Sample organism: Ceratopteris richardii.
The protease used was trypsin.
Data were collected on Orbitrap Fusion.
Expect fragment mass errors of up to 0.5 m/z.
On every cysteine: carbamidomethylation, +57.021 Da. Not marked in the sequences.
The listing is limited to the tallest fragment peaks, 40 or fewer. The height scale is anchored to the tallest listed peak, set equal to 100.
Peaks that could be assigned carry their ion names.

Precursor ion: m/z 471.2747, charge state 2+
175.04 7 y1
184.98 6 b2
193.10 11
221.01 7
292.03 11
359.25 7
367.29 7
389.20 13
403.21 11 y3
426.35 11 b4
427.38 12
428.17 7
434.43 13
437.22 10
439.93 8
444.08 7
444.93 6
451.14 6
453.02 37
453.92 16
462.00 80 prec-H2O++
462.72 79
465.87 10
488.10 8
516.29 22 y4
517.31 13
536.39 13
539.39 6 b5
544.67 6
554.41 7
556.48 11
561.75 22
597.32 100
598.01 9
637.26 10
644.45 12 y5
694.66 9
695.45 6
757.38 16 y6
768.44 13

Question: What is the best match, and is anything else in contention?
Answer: SPLQLVER - very strong

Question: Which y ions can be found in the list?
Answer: y1, y3, y4, y5 and y6.

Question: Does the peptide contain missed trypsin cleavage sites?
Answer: No site was missed.

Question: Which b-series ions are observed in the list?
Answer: b2, b4 and b5.